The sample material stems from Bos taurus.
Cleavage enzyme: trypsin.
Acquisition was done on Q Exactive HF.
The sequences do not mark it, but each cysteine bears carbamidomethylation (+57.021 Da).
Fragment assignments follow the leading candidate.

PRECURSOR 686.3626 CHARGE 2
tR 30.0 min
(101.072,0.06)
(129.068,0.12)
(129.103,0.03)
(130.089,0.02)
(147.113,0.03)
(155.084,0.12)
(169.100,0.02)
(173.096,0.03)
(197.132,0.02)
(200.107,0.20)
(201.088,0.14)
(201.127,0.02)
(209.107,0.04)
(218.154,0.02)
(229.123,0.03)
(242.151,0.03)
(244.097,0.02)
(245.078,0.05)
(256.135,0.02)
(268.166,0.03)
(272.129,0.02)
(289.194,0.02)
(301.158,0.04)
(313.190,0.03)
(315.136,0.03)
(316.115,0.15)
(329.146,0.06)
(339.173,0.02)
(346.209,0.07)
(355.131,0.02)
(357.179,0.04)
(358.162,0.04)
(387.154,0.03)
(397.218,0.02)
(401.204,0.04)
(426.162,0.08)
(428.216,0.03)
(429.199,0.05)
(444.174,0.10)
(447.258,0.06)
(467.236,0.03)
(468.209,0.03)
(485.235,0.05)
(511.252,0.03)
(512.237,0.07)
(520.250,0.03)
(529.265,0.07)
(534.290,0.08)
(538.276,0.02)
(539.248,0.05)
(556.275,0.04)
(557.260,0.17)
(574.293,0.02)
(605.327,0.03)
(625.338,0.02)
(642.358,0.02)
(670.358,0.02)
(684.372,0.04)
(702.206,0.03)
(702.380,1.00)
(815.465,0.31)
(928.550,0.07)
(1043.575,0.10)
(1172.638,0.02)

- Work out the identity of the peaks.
  147.11 (y1 +K), 218.15 (y2 +A), 346.21 (y4 +GA), 447.26 (y5 +T), 534.29 (y6 +S), 605.33 (y7 +A), 702.38 (y8 +P), 815.47 (y9 +I), 928.55 (y10 +I), 1043.58 (y11 +N(deam)), 129.07 (b2 +GA), 200.11 (b3 +A), 329.15 (b4 +Q(deam)), 444.17 (b5 +N(deam)), 557.26 (b6 +I), 129.10 (y1-H2O), 130.09 (y1-NH3), 201.13 (y2-NH3), 684.37 (y8-H2O), 426.16 (b5-H2O), 539.25 (b6-H2O), 101.07 (a2), 529.27 (a6), 201.09 (AQ(deam) internal), 245.08 (Q(deam)N(deam) internal), 316.12 (AQ(deam)N(deam) internal), 357.18 (PAST internal), 358.16 (Q(deam)N(deam)I internal), 387.15 (AAQ(deam)N(deam) internal), 429.20 (AQ(deam)N(deam)I internal), 485.24 (PASTGA internal)

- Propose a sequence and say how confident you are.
    GAAQ(deam)N(deam)IIPASTGAAK (prob. 0.98)